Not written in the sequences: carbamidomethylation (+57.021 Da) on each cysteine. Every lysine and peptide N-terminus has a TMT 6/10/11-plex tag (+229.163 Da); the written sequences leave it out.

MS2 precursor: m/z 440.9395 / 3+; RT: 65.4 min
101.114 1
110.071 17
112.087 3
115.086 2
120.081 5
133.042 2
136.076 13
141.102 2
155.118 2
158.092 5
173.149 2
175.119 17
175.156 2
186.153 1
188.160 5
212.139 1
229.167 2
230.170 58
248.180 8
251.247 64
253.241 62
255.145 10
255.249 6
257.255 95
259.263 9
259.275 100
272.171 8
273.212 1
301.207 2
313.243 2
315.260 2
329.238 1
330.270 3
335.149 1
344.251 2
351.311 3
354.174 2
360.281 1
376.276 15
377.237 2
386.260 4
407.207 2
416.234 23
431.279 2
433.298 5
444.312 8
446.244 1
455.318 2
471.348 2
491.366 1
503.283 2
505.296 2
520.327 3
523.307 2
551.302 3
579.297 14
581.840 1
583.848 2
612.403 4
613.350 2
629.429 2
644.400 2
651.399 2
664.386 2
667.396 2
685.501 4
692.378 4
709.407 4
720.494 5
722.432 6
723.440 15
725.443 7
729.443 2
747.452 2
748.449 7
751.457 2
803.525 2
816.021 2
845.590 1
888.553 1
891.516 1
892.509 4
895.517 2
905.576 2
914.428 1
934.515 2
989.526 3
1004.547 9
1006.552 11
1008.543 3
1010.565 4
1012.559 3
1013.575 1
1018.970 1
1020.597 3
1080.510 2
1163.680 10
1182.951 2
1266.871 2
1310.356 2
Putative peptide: ADYIKPR (90%)
Elemental formula: C55[13C]8H103N13[15N]2O15
Calculated mass: 1319.7967 Da
Precursor mass error: -0.0 ppm
Matched intensity: 23%
Bonds covered: 6 of 6
Species: Mytilus galloprovincialis
Assigned peaks: imm. R-NH3 (112.087); imm. Y (136.076); y1-NH3 (158.092); y1 (175.119); intact tag (230.170); y2-NH3 (255.145); y2 (272.171); a1 (273.212); b1 (301.207); b2 (416.234); a3 (551.302); b3 (579.297); y3-NH3 (612.403); y3 (629.429); a4 (664.386); b4 (692.378); y5-NH3 (888.553); y5 (905.576); y6 (1020.597)

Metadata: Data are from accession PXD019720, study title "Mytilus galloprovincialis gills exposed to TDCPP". The origin of the sample is Mytilus galloprovincialis. Recorded for this sample: run type: fraction series; material: gills; mixed conditions: control, solvent control (acetone) and TDCPP 10 µg/L at 7 and 28 days; extract: high pH reversed-phase peptide fraction; fraction: fraction 6. The digesting enzyme was trypsin. Which instrument? LTQ Orbitrap Elite.